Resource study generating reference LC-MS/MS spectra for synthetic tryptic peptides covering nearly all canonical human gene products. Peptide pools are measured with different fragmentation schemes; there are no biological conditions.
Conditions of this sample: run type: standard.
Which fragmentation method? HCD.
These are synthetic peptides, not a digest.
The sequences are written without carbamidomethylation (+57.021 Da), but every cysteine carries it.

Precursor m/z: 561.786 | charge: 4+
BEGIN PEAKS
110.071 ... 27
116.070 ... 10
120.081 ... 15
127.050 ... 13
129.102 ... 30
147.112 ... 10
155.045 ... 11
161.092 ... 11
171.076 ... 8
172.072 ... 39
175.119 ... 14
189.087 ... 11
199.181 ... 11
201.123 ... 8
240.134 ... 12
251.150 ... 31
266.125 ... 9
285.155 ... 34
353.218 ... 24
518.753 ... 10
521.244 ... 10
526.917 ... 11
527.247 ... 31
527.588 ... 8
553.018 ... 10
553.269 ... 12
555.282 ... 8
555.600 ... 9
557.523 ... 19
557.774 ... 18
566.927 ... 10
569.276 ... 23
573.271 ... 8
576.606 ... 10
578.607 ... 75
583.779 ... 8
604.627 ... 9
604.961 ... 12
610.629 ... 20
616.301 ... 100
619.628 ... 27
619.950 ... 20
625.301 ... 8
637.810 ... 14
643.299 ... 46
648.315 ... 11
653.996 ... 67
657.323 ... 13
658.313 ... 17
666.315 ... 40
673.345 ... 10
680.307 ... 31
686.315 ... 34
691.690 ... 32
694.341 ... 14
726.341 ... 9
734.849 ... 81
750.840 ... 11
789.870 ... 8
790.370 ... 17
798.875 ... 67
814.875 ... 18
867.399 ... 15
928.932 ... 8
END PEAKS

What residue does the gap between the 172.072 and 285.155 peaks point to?
Measured gap 113.083 versus residue mass 113.084: a match to leucine or isoleucine (L/I).

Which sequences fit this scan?
1. GNLILHQHGHTGERPYVCR (99%)

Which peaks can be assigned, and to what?
110.07 (H immonium), 155.05 (b2-NH3), 172.07 (b2), 175.12 (y1), 251.15 (internal LH), 266.13 (internal HQ), 285.16 (b3), 518.75 (y8(2+)), 557.52 (precursor-NH3(4+)), 557.77 (precursor-NH3(4+) 13C), 569.28 (y9(2+)), 578.61 (y14(3+)), 616.30 (y15(3+)), 637.81 (y10(2+)), 654.00 (y16(3+)), 666.32 (y11(2+)), 691.69 (y17(3+)), 694.34 (y5), 726.34 (y12-NH3(2+)), 734.85 (y12(2+)), 789.87 (y13-H2O(2+)), 790.37 (y13-NH3(2+)), 798.88 (y13(2+)), 867.40 (y14(2+))

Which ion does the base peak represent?
m/z 616.301 is y15(3+): the last 15 residues (LHQHGHTGERPYVCR), charge 3+.

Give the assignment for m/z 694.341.
The m/z 694.341 peak is y5, meaning the last 5 residues (PYVCR), charge 1+.